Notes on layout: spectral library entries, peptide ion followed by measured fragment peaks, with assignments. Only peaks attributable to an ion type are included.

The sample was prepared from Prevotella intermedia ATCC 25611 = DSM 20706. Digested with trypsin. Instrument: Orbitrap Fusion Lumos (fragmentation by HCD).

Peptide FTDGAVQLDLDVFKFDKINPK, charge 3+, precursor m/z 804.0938
120.081		100 <imm F>
129.102		27 <y1-H2O+>
147.113		13 <y1+>
214.155		8 <int QL-CO>
221.129		62 <a2+>
228.135		21 <int VQ>
231.113		12 <b2-H2O+>
242.151		10 <int QL>
244.093		34 <int DGA>
244.166		53 <y2+>
249.124		41 <b2+>
274.104		13 <int TDG>
343.162		17 <int DGAV>
345.141		18 <int TDGA>
358.209		31 <y3+>
364.151		8 <b3+>
464.214		12 <a5+>
471.295		8 <y4+>
474.200		12 <b5-H2O+>
492.210		16 <b5+>
573.267		11 <b6-H2O+>
599.388		20 <y5+>
714.415		8 <y6+>
732.418		10 <y12++>
732.916		13 <y12++ 13C>
789.931		24 <y13++>
846.473		37 <y14++>
861.484		25 <y7+>
901.500		11 <y15-H2O++>
901.990		37 <y15-NH3++>
902.491		45 <y15-NH3++ 13C>
910.502		56 <y15++>
960.035		43 <y16++>
960.536		72 <y16++ 13C>
989.577		14 <y8+>
995.545		11 <y17++>
1024.064		27 <y18++>
1073.072		9 <y19-NH3++>
1081.578		47 <y19++>
1132.109		9 <y20++>
1132.601		17 <y20++ 13C>
1136.643		31 <y9+>
1235.714		16 <y10+>
1350.739		18 <y11+>
1463.824		13 <y12+>
1464.830		15 <y12+ 13C>
1560.832		10 <y13-H2O+>
1578.854		21 <y13+>
1691.940		18 <y14+>
ID confidence: 99%

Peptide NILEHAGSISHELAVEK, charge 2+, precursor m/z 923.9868
110.071		41 <imm H>
129.102		11 <y1-H2O+>
147.113		16 <y1+>
200.139		100 <a2+>
209.103		9 <int HA>
228.134		81 <b2+>
243.134		12 <int LE>
258.145		28 <y2-H2O+>
267.108		15 <int EH>
276.155		22 <y2+>
341.219		30 <b3+>
375.224		23 <y3+>
380.193		13 <int LEH>
446.261		30 <y4+>
451.232		9 <int LEHA>
470.261		19 <b4+>
559.345		20 <y5+>
579.325		15 <a5+>
580.295		13 <b11++>
607.321		33 <b5+>
644.818		52 <b12++>
645.320		60 <b12++ 13C>
678.357		31 <b6+>
688.385		17 <y6+>
689.363		21 <y13++>
689.862		30 <y13++ 13C>
701.360		29 <b13++>
701.862		43 <b13++ 13C>
736.879		49 <b14++>
744.875		10 <y14-H2O++>
810.422		10 <y15++>
810.927		16 <y15++ 13C>
825.445		15 <y7+>
912.479		16 <y8+>
913.481		19 <y8+ 13C>
915.475		19 <precursor-NH3++>
1004.507		16 <b10-H2O+>
1022.523		14 <b10+>
1169.614		40 <y11+>
1240.652		36 <y12+>
1241.655		42 <y12+ 13C>
1288.625		17 <b12+>
1377.711		31 <y13+>
1472.746		9 <b14+>
1506.755		14 <y14+>
1507.756		15 <y14+ 13C>
ID confidence: 99%

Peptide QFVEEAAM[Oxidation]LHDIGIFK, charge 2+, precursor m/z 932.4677
120.081		34 <imm F>
129.102		22 <y1-H2O+>
130.086		15 <y1-NH3+>
147.112		32 <y1+>
229.118		33 <int VE>
248.139		100 <a2+>
258.124		38 <b2-H2O+>
259.092		24 <int EE>
259.107		15 <b2-NH3+>
276.134		95 <b2+>
276.171		14 <y2-H2O+>
294.181		97 <y2+>
330.129		13 <int EEA>
357.192		26 <b3-H2O+>
358.176		69 <b3-NH3+>
375.203		54 <b3+>
464.287		58 <y4+>
486.236		21 <b4-H2O+>
487.218		23 <b4-NH3+>
504.245		13 <b4+>
536.284		17 <y9-H2O++>
577.371		48 <y5+>
615.275		15 <b5-H2O+>
616.262		23 <b5-NH3+>
635.283		19 <b11-H2O++>
687.300		19 <b6-NH3+>
692.397		42 <y6+>
720.334		33 <b13-H2O++>
745.370		13 <y13++>
758.335		16 <b7-NH3+>
776.880		17 <b14-H2O++>
794.906		15 <y14++>
829.457		76 <y7+>
900.471		21 <precursor-CH4SO++>
923.465		26 <precursor-H2O++>
923.960		45 <precursor-NH3++>
942.540		48 <y8+>
1025.578		39 <y9-CH4SO+>
1089.575		27 <y9+>
1096.614		47 <y10-CH4SO+>
1160.612		57 <y10+>
1167.650		53 <y11-CH4SO+>
1231.645		39 <y11+>
1270.542		16 <b11-NH3+>
1296.689		42 <y12-CH4SO+>
1360.691		32 <y12+>
1425.735		50 <y13-CH4SO+>
1440.644		18 <b13-NH3+>
1489.733		49 <y13+>
1524.801		31 <y14-CH4SO+>
1588.801		28 <y14+>
ID confidence: 99%

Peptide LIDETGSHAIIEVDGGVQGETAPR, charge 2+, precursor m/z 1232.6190
110.071		5 <imm H>
199.180		4 <a2+>
209.103		5 <int HA>
245.077		4 <int DE>
255.145		6 <y2-NH3+>
272.172		10 <y2+>
296.135		6 <int SHA>
342.202		5 <b3+>
343.208		8 <y3+>
353.156		7 <int GSHA>
444.256		12 <y4+>
471.243		4 <b4+>
630.320		9 <y6+>
698.338		4 <b7-H2O+>
716.349		4 <b7+>
758.379		10 <y7+>
825.410		17 <a8+>
835.394		13 <b8-H2O+>
853.405		31 <b8+>
857.447		4 <y8+>
874.949		4 <y17++>
896.448		16 <a9+>
906.433		10 <b9-H2O+>
914.463		6 <y9+>
924.442		64 <b9+>
971.490		100 <y10+>
997.501		5 <y20++>
1009.527		5 <a10+>
1019.518		3 <b10-H2O+>
1037.526		44 <b10+>
1053.014		4 <b21-NH3++>
1062.021		7 <y21++>
1068.511		4 <y11-H2O+>
1086.517		44 <y11+>
1119.536		10 <y22++>
1150.609		20 <b11+>
1185.586		33 <y12+>
1223.610		13 <precursor-H2O++>
1279.650		17 <b12+>
1296.618		8 <y13-H2O+>
1314.627		56 <y13+>
1378.715		9 <b13+>
1427.713		69 <y14+>
1493.745		13 <b14+>
1540.796		50 <y15+>
1611.834		49 <y16+>
1706.860		3 <b17+>
1748.891		10 <y17+>
1835.915		5 <y18+>
1892.940		9 <y19+>
ID confidence: 99%

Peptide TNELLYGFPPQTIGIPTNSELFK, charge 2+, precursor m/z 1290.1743
136.076		4 <imm Y>
147.113		4 <y1+>
216.098		9 <b2+>
227.175		6 <int LL>
244.093		6 <int NE>
294.181		6 <y2+>
313.151		6 <int PTN>
323.172		11 <int PPQ>
327.130		5 <b3-H2O+>
345.141		19 <b3+>
357.177		9 <int NEL>
424.220		12 <int PPQT>
430.230		5 <a4+>
440.218		4 <b4-H2O+>
441.199		10 <b4-NH3+>
458.225		18 <b4+>
529.227		10 <int PTNSE>
537.302		10 <int PPQTI>
553.302		6 <b5-H2O+>
554.284		4 <b5-NH3+>
571.307		6 <b5+>
594.328		7 <int PPQTIG>
642.310		11 <int PTNSEL>
812.437		5 <y15-H2O++>
821.447		24 <y15++>
917.467		5 <y8-H2O+>
935.484		100 <y8+>
1105.589		29 <y10+>
1218.671		7 <y11+>
1319.723		12 <y12+>
1447.776		6 <y13+>
1544.832		13 <y14+>
1623.869		5 <y15-H2O+>
1624.871		8 <y15-NH3+>
1641.884		65 <y15+>
1845.988		5 <y17+>
1846.985		6 <y17+ 13C>
ID confidence: 99%